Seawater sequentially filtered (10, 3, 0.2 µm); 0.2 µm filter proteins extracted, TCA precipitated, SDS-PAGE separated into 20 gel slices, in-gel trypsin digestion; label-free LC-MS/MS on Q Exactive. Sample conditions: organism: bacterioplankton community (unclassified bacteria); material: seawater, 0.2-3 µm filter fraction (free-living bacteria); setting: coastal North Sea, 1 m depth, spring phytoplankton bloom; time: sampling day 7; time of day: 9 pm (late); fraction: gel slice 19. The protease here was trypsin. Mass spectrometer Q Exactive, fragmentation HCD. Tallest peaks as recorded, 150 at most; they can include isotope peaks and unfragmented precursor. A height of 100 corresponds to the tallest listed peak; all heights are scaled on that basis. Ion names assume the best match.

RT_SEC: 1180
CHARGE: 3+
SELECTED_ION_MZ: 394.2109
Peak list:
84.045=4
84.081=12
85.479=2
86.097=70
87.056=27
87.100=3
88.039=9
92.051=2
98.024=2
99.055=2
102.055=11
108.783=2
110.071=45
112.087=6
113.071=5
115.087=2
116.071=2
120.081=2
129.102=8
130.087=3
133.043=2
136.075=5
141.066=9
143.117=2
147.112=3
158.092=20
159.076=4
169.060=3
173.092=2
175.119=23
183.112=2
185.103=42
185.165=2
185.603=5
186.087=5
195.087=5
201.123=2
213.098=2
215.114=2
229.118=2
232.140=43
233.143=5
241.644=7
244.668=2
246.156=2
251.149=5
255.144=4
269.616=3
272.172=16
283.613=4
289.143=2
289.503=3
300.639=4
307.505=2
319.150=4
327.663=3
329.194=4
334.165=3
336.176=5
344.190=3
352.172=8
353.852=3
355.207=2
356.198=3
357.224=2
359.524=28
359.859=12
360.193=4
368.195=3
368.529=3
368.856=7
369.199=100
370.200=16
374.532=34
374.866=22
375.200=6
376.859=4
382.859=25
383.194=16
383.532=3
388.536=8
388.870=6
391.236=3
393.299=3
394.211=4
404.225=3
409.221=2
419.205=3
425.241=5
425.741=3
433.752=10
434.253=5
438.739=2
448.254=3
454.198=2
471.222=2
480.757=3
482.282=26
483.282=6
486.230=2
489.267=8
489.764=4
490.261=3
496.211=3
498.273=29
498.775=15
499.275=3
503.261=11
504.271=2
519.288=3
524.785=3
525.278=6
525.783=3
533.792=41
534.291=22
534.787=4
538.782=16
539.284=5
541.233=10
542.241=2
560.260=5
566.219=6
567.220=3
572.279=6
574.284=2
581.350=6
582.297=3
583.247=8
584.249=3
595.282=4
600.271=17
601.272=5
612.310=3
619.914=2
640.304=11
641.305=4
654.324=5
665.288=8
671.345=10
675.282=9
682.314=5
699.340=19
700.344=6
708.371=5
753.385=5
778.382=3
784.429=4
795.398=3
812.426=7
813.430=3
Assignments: 175.119: y1 +R, 232.140: y2 +G, 369.199: y3 +H, 185.103: y3(2+), 482.282: y4 +I, 241.644: y4(2+), 581.350: y5 +V, 433.752: y7(2+) +RE, 289.503: y7(3+), 498.273: y8(2+) +E, 533.792: y9(2+) +A, 356.198: y9(3+), 186.087: b2 +NA, 600.271: b5 +ERE, 300.639: b5(2+), 699.340: b6 +V, 812.426: b7 +I, 215.114: y2-17, 352.172: y3-17, 425.241: y7-17(2+), 489.267: y8-18(2+), 524.785: y9-18(2+), 525.278: y9-17(2+), 169.060: b2-17, 583.247: b5-17, 682.314: b6-17, 795.398: b7-17, 87.056: a1, 158.092: a2, 572.279: a5, 671.345: a6, 784.429: a7, 388.536: precursor-17(3+), 394.211: precursor(3+), 195.087: int(HG), 201.123: int(EV-28), 229.118: int(EV), 251.149: int(IH), 486.230: int(AERE), 84.045: Imm-E-18, 86.097: Imm-L/I, 102.055: Imm-E, 110.071: Imm-H, 112.087: Imm-R-17, 87.100: Imm-L/I 13C, 185.603: y3(2+) 13C, 233.143: y2 13C, 370.200: y3 13C, 388.870: precursor-17(3+) 13C, 425.741: y7-17(2+) 13C, 434.253: y7(2+) 13C, 483.282: y4 13C, 489.764: y8-18(2+) 13C, 490.261: y8-18(2+) 13C2, 498.775: y8(2+) 13C, 499.275: y8(2+) 13C2, 525.783: y9-17(2+) 13C, 534.291: y9(2+) 13C, 584.249: b5-17 13C, 601.272: b5 13C, 700.344: b6 13C, 813.430: b7 13C
Hits:
1) NAEREVIHGR [99%]
Theoretical neutral mass: 1179.6109 Da; Precursor error: +0.0 ppm; Matched intensity: 62%; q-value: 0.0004; Neutral mass: 1179.611 Da